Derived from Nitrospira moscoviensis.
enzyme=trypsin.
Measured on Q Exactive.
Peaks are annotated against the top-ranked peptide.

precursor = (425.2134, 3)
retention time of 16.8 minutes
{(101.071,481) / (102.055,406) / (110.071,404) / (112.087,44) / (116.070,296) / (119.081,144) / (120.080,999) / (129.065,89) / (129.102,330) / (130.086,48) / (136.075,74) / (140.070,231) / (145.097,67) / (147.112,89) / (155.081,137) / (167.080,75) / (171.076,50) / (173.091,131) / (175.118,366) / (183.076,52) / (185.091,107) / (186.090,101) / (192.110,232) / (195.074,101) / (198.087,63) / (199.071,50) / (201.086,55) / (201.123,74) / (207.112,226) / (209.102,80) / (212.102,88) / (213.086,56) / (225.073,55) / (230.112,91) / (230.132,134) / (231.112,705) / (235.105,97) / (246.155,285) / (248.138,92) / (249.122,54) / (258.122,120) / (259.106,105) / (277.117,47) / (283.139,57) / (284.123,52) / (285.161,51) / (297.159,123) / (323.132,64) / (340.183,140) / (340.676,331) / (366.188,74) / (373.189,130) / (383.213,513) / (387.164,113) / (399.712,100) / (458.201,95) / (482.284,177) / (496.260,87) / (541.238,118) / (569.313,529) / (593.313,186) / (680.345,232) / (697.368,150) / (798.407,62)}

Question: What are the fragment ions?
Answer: 175.118 = y1; 246.155 = y2; 383.213 = y3; 192.110 = y3++; 482.284 = y4; 569.313 = y5; 285.161 = y5++; 697.368 = y6; 399.712 = y7++; 366.188 = y3-NH3; 680.345 = y6-NH3; 340.183 = y6-H2O++; 340.676 = y6-NH3++; 258.122 = b2-H2O; 259.106 = b2-NH3; 387.164 = b3-H2O; 458.201 = b4-H2O; 101.071 = a1; 248.138 = a2; 145.097 = int(AT-CO); 155.081 = int(AT-H2O); 173.091 = int(AT); 183.076 = int(EA-H2O); 201.086 = int(EA); 209.102 = int(HA); 212.102 = int(TQ-H2O); 230.112 = int(TQ); 249.122 = int(FE-CO); 277.117 = int(FE); 102.055 = imm E; 110.071 = imm H; 112.087 = imm R-NH3; 120.080 = imm F

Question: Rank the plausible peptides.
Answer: QFEATQSVHAR
ID confidence: 99%
Other possibilities: none

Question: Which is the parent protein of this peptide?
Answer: Putative regulatory protein FmdB zinc ribbon domain-containing protein (NITMOv2_1099, A0A0K2G9B5), residues 14 to 24.

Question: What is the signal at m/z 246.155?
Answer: You are looking at y2 at m/z 246.155, which corresponds to the last 2 residues (AR), charge 1+.

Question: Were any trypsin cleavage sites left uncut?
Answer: No missed sites.

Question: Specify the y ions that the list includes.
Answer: y1, y2, y3, y4, y5, y6 and y7.